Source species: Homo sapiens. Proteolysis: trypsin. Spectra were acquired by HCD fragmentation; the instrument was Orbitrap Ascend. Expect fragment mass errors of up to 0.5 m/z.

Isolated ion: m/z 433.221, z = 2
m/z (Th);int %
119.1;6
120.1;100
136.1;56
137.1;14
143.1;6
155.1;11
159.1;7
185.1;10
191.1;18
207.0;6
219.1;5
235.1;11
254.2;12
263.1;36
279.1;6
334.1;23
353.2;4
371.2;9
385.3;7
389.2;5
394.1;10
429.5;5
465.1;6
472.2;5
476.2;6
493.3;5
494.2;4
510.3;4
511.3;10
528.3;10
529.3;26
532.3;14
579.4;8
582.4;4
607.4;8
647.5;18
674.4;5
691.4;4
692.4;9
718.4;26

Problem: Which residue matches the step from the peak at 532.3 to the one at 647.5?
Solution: The spacing of 115.2 matches aspartate (D), whose residue mass is 115.0.

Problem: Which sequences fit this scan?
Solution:
* FADFMVK(+8.01): 99%

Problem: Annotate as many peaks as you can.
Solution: 718.4: y6, 334.1: b3, 647.5: y5, 191.1: a2, 532.3: y4, 254.2: y2, 155.1: y1, 385.3: y3, 219.1: b2